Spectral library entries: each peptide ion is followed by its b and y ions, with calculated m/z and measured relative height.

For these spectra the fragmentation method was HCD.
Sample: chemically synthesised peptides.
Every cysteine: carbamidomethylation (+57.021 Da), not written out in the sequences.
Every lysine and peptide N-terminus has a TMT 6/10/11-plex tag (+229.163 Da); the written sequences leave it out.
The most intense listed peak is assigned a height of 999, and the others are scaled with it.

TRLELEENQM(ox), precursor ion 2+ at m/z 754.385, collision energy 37
[166.053,290] = y1
[294.112,50] = y2
[331.218,50] = b1
[421.768,70] = b5 2+
[486.290,539] = b6 2+
[487.319,100] = b2
[550.811,709] = b7 2+
[600.403,50] = b3
[607.833,999] = b8 2+
[671.862,390] = b9 2+
[729.446,310] = b4
[842.530,120] = b5
[971.572,579] = b6
[1100.615,549] = b7
[1214.658,679] = b8
[1342.716,70] = b9

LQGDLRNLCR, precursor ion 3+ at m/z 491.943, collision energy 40
[175.119,270] = y1
[335.150,70] = y2
[343.254,200] = b1
[359.693,40] = y5 2+
[416.235,999] = y6 2+
[448.234,90] = y3
[456.777,60] = b6 2+
[471.313,100] = b2
[513.798,70] = b7 2+
[528.334,100] = b3
[562.277,280] = y4
[566.288,10] = y9 2+
[570.340,20] = b8 2+
[643.361,679] = b4
[650.356,30] = b9 2+
[756.445,30] = b5

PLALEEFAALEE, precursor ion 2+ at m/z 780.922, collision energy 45
[148.060,70] = y1
[277.103,20] = y2
[327.223,10] = b1
[440.307,330] = b2
[511.344,749] = b3
[624.428,529] = b4
[753.471,699] = b5
[882.513,999] = b6
[1029.582,130] = b7
[1100.619,60] = b8
[1171.656,10] = b9

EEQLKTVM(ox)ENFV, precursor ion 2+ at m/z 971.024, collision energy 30
[265.155,80] = y2
[359.213,250] = b1
[488.255,260] = b2
[594.355,330] = b6 2+
[616.314,210] = b3
[643.890,859] = b7 2+
[655.276,80] = y5
[717.407,320] = b8 2+
[729.398,170] = b4
[781.929,579] = b9 2+
[838.950,999] = b10 2+
[912.484,989] = b11 2+
[1086.656,220] = b5
[1187.704,110] = b6
[1212.650,80] = y8
[1286.772,170] = b7
[1325.734,60] = y9
[1453.792,90] = y10